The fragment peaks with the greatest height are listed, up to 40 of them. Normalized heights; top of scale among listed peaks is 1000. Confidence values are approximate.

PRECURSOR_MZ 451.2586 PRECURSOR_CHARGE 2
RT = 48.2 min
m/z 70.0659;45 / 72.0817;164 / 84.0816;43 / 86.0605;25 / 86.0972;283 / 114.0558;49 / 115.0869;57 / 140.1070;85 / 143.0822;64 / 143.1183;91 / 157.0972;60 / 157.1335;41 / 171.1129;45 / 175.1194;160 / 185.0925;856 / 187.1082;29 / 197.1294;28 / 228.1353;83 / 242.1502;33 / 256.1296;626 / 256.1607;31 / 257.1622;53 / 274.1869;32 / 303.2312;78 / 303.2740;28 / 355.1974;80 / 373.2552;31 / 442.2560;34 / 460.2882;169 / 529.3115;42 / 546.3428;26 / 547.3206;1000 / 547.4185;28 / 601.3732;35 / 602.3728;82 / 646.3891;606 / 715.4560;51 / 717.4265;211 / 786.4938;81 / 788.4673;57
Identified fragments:
175.1194	y1
274.1869	y2
373.2552	y3
460.2882	y4
547.3206	y5
646.3891	y6
717.4265	y7
788.4673	y8
114.0558	b1
185.0925	b2
256.1296	b3
355.1974	b4
257.1622	y2-NH3
529.3115	y5-H2O
86.0605	a1
157.0972	a2
228.1353	a3
442.2560	parent-H2O++
115.0869	internal-AA-CO
143.0822	internal-AA
143.1183	internal-AV-CO
171.1129	internal-AV
187.1082	internal-VS
242.1502	internal-AAV
72.0817	Imm-V
Potential peptides:
* [Acetyl]-AAAVSSVVR, probability 0.99
Mods: acetylation on the N-terminus
Elemental formula: C38H68N12O13
Precursor mass error: -0.3 ppm
Backbone bonds with an ion: 8 of 8
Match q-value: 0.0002
From protein: RAB7A-interacting MON1-CCZ1 complex subunit 1 (RIMOC1, A6NDU8)
Taxon: Homo sapiens
Residues whose order the peaks leave open: none

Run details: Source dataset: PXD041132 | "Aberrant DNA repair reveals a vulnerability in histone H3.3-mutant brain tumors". The material is from Homo sapiens. Experimental condition: strain: U2OS; material: cells (histone gel bands from total extract). Protease: trypsin. Fragmentation by HCD; spectra measured on Q Exactive HF.